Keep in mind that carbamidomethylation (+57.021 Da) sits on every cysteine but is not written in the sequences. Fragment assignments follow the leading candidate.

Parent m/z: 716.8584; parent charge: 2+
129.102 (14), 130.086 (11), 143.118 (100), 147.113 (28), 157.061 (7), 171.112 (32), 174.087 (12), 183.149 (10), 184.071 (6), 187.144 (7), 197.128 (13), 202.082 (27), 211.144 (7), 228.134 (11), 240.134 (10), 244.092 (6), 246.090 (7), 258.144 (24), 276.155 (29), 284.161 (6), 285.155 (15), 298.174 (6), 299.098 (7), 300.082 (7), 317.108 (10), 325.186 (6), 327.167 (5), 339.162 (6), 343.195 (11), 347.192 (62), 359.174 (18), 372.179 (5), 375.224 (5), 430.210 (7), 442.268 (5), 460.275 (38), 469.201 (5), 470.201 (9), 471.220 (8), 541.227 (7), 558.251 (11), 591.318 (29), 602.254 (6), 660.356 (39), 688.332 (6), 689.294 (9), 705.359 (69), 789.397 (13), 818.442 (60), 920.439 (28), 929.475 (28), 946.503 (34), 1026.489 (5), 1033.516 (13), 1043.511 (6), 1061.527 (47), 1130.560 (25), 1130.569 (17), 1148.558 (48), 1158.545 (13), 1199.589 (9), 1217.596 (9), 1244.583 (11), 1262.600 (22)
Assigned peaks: 147.11: y1+ | 276.16: y2+ | 347.19: y3+ | 460.28: y4+ | 591.32: y5+ | 705.36: y6+ | 818.44: y7+ | 946.50: y8+ | 1061.53: y9+ | 1148.56: y10+ | 1262.60: y11+ | 171.11: b2+ | 285.16: b3+ | 129.10: y1-H2O+ | 130.09: y1-NH3+ | 258.14: y2-H2O+ | 442.27: y4-H2O+ | 688.33: y6-NH3+ | 929.48: y8-NH3+ | 1043.51: y9-H2O+ | 1244.58: y11-H2O+ | 469.20: b5-H2O+ | 143.12: a2+ | 174.09: int. NS-CO | 184.07: int. NS-H2O | 202.08: int. NS | 228.13: int. LN | 244.09: int. DQ | 246.09: int. NM | 299.10: int. NSD-H2O | 317.11: int. NSD | 359.17: int. LNM | 430.21: int. NMLA | 471.22: int. DQLN
Sequence: GLNSDQLNMLAEK (secure)
PTMs: none
Elemental formula: C59H101N17O22S
Mass error: -0.4 ppm
Intensity explained: 72%
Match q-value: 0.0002

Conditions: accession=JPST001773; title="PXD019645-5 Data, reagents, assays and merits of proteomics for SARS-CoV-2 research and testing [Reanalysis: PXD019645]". Cleaved with trypsin. Acquired on Orbitrap Fusion Lumos.